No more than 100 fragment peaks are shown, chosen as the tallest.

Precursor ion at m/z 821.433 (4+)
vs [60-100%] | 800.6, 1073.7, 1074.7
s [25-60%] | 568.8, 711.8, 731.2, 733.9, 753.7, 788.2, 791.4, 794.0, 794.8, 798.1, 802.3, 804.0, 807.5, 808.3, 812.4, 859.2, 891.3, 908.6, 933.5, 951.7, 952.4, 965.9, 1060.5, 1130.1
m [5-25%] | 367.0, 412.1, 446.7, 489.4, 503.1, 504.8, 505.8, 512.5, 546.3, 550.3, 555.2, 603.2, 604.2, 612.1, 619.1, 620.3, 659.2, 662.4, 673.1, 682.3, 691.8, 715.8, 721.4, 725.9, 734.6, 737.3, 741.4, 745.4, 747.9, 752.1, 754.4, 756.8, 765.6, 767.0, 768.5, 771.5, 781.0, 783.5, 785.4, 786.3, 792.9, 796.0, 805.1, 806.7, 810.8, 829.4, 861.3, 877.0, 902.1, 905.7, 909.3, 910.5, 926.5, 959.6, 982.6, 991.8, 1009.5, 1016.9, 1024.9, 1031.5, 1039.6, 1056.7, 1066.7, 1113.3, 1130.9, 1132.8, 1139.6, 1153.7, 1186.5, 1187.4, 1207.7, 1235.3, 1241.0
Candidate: IRVENPNSLLDQSTALLTLWVDREGENAK isolated at M+1 (85%)
Monoisotopic mass: 3280.7052 Da | Intensity explained: 18% | Precursor neutral mass: 3281.703 Da (M+1 peak) | Residues whose order the peaks leave open: I1-S8, D11-S13, T14-L17, T18-K29
Interpreted peaks:
908.6  y16++
1073.7  y19++
1130.1  y20++
791.4  y21+++
910.5  b8
512.5  b9++
568.8  b10++
933.5  b17++
1186.5  y21++ or y10-NH3

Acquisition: Protease used: trypsin. Fragmentation by CID. Low-resolution MS/MS; allow 0.5 m/z on fragment masses.